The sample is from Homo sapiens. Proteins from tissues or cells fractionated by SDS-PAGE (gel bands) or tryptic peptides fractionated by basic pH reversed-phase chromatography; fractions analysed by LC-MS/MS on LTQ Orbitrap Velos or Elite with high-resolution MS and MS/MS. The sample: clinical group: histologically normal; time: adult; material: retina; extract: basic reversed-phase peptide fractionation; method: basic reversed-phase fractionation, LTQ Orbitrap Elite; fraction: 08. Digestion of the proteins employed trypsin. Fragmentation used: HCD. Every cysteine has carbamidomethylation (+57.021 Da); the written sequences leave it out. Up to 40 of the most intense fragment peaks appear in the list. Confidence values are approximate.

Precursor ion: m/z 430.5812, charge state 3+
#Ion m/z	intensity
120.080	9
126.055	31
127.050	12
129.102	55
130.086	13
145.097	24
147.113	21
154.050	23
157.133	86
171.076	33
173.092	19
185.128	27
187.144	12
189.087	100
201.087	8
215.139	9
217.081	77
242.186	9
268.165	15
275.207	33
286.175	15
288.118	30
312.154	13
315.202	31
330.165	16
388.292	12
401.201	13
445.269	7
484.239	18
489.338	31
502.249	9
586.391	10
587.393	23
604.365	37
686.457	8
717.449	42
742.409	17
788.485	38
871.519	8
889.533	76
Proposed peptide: SEAITALDTLKK [0.99]
Modifications: none; Molecular formula: C56H100N14O20; Precursor error: -1.6 ppm; Protein: Tigger transposable element-derived protein 4 (TIGD4, Q8IY51); Location: 473-484; Measured neutral mass: 1288.722 Da; Residues whose order the peaks leave open: S1-E2
Interpreted peaks: 129.102: y1-H2O, 130.086: y1-NH3, 145.097: int(TA-CO), 147.113: y1, 157.133: int(AI-CO), 173.092: int(TA), 185.128: int(AI), 187.144: int(IT-CO), 189.087: a2, 201.087: int(EA), 215.139: int(IT), 217.081: b2, 242.186: int(LK), 268.165: int(AIT-H2O), 275.207: y2, 286.175: int(AIT), 288.118: b3, 312.154: int(LDT-H2O), 330.165: int(LDT), 388.292: y3, 401.201: b4, 445.269: y8^2+, 484.239: b5-H2O, 489.338: y4, 502.249: b5, 604.365: y5, 717.449: y6, 788.485: y7, 871.519: y8-H2O, 889.533: y8